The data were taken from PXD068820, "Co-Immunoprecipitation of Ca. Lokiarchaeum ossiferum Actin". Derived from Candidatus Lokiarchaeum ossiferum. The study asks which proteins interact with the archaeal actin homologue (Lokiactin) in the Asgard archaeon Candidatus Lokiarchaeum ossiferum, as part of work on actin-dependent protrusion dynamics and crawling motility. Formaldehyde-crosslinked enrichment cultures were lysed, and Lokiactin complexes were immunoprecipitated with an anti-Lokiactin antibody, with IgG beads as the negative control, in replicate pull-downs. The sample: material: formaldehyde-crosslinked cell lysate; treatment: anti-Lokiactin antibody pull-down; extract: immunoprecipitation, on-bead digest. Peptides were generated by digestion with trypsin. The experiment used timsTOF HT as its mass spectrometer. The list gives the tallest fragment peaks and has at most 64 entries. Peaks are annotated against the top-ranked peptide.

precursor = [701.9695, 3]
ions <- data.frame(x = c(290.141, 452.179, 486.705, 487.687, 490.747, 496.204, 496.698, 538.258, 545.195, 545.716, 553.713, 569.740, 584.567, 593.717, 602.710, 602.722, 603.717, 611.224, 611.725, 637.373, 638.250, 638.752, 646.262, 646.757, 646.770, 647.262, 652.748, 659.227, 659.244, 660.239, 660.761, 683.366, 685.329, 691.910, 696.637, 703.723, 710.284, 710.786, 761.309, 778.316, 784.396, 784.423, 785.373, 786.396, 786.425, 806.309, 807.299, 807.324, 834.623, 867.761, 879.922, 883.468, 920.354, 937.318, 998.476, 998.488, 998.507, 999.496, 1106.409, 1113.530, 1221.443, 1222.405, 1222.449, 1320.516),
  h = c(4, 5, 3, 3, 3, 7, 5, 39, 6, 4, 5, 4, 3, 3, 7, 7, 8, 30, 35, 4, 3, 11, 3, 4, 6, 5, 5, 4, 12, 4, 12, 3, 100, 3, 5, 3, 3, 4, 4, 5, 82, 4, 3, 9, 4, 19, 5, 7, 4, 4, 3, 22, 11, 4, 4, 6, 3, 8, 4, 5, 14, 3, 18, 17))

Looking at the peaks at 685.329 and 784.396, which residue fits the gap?
The observed gap, 99.067, agrees with the residue mass of valine (V), 99.068.

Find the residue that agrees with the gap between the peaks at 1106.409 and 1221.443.
With a residue mass of 115.027, aspartate (D) matches the gap of 115.034.

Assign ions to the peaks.
290.141 is y2 +DR; 538.258 is y4 +TF; 685.329 is y5 +F; 784.396 is y6 +V; 883.468 is y7 +V; 998.488 is y8 +D; 1113.530 is y9 +D; 659.244 is b6; 806.309 is b7 +F; 920.354 is b8 +N; 496.204 is b9++ +A; 1106.409 is b10 +D; 553.713 is b10++; 1221.443 is b11 +D; 611.224 is b11++; 1320.516 is b12 +V; 660.761 is b12++; 710.284 is b13++ +V; 490.747 is y8-H2O++; 487.687 is b9-NH3++; 545.195 is b10-NH3++; 602.710 is b11-NH3++; 778.316 is a7; 611.725 is b11++ isotope; 710.786 is b13++ isotope; 1222.449 is b11 isotope

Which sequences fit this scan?
1. FHDGSDFNADDVVFTFDR (prob. 0.99)

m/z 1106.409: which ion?
Ion: b10. m/z: 1106.409. Corresponds to the first 10 residues (FHDGSDFNAD), charge 1+.

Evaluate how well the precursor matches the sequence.
Theoretical m/z = 701.9729, thus error = -4.9 ppm.